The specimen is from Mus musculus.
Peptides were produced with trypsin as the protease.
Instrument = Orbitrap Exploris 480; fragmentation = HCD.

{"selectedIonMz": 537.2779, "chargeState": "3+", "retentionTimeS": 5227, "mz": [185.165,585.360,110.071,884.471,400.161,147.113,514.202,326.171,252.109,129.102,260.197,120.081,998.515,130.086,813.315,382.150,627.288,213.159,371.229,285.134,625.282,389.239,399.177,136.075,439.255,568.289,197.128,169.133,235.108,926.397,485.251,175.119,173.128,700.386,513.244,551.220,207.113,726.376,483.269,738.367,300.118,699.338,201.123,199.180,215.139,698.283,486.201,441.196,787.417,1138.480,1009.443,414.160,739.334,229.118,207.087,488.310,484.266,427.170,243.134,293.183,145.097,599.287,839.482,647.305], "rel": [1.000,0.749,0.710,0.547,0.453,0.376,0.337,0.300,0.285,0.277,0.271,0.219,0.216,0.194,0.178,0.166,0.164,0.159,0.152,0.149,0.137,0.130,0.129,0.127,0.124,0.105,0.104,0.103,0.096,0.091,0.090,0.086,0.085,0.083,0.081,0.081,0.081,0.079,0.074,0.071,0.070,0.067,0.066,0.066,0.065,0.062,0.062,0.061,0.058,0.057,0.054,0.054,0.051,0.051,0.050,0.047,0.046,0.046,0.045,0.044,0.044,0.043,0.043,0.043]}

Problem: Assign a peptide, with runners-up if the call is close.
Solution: VIDFHNPSDPVEIK, 0.99

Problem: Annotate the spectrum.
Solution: 147.113 y1, 260.197 y2, 389.239 y3, 488.310 y4, 585.360 y5, 293.183 y5 2+, 700.386 y6, 787.417 y7, 884.471 y8, 998.515 y9, 568.289 y10 2+, 699.338 y12 2+, 213.159 b2, 129.102 y1-H2O, 130.086 y1-NH3, 371.229 y3-H2O, 185.165 a2, 169.133 internal PV-CO, 197.128 internal PV, 201.123 internal ID-CO, 215.139 internal EI-CO, 229.118 internal ID, 243.134 internal EI, 252.109 internal HN, 285.134 internal FH, 300.118 internal PSD, 326.171 internal PVE, 399.177 internal FHN, 400.161 internal DFH, 414.160 internal NPSD, 439.255 internal PVEI, 441.196 internal DPVE, 513.244 internal IDFH, 514.202 internal DFHN, 625.282 internal PSDPVE, 110.071 imm. H, 120.081 imm. F

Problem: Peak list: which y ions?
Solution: y1, y2, y3, y4, y5, y6, y7, y8, y9, y10 and y12.